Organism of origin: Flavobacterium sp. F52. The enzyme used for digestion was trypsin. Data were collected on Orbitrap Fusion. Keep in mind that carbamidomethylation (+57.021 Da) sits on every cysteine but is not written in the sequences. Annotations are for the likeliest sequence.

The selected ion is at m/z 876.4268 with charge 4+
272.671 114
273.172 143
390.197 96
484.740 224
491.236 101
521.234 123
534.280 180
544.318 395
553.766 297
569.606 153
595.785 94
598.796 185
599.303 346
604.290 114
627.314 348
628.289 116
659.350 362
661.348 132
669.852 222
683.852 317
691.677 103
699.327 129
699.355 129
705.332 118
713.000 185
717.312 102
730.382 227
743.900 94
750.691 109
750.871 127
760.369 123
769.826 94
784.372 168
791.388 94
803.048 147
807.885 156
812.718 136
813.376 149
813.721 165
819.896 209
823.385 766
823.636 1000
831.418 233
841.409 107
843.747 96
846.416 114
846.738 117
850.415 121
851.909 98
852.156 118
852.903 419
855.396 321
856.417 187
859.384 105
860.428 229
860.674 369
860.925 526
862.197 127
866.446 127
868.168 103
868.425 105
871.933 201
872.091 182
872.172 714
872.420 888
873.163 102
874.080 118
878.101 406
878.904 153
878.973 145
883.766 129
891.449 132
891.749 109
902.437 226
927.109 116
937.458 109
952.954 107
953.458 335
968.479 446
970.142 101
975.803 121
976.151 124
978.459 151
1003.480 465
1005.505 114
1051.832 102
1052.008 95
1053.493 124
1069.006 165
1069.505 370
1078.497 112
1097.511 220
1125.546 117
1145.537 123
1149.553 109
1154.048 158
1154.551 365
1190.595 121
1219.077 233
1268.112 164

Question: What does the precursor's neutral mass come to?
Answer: By the relation M = (m/z − 1.00728) × 4, M is 3501.678 Da.

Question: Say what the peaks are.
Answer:
| m/z | ion |
|---|---|
| 544.318 | y5 |
| 659.350 | y6 |
| 730.382 | y7 |
| 831.418 | y8 |
| 978.459 | y9 |
| 553.766 | y10++ |
| 604.290 | y11++ |
| 784.372 | y15++ |
| 852.903 | y16++ |
| 902.437 | y17++ |
| 952.954 | y18++ |
| 1003.480 | y19++ |
| 1069.006 | y20++ |
| 713.000 | y20+++ |
| 1125.546 | y21++ |
| 750.691 | y21+++ |
| 1154.048 | y22++ |
| 812.718 | y23+++ |
| 1268.112 | y24++ |
| 1051.832 | y29+++ |
| 1097.511 | y30+++ |
| 823.385 | y30++++ |
| 855.396 | b7 |
| 968.479 | b8 |
| 484.740 | b8++ |
| 534.280 | b9++ |
| 598.796 | b10++ |
| 627.314 | b11++ |
| 683.852 | b12++ |
| 850.415 | b15++ |
| 595.785 | y11-NH3++ |
| 1145.537 | y22-NH3++ |
| 791.388 | b14-NH3++ |
| 841.409 | b15-H2O++ |
| 891.449 | b16-NH3++ |
| 1190.595 | b22-NH3++ |
| 860.428 | precursor-CH4SO++++ |
| 871.933 | precursor-H2O++++ |
| 872.172 | precursor-NH3++++ |
| 823.636 | y30++++ 13C |
| 860.674 | precursor-CH4SO++++ 13C |
| 860.925 | precursor-CH4SO++++ 13C2 |
| 872.420 | precursor-NH3++++ 13C |
| 1069.505 | y20++ 13C |
| 1154.551 | y22++ 13C |

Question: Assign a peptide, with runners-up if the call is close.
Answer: VIHDNFEIVEGLMTTVHATTSTQM(+15.99)TADGPSRK (near certain)